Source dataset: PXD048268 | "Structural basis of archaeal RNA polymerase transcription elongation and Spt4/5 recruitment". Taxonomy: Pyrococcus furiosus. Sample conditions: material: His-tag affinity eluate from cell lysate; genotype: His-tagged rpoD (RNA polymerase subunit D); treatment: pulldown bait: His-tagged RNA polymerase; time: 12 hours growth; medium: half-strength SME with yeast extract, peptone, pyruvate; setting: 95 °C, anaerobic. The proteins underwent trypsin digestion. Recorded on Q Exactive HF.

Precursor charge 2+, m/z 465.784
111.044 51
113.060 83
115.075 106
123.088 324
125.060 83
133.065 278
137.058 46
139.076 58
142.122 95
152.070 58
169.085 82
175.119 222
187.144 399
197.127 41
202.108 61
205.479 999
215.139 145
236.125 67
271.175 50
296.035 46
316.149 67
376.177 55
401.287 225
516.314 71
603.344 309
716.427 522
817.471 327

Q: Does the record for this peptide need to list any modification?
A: Nope.

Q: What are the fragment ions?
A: 175.119 = y1 | 401.287 = y3 | 516.314 = y4 | 603.344 = y5 | 716.427 = y6 | 817.471 = y7 | 215.139 = b2 | 271.175 = y2-NH3 | 197.127 = b2-H2O | 187.144 = a2 | 316.149 = internal-ISD

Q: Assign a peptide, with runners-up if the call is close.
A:
1. ITISDLIR, 0.99

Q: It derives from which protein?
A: Uncharacterized protein (PFDSM3638_06520, A0A5C0XNZ1), residues 5 to 12.

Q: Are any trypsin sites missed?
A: There are none.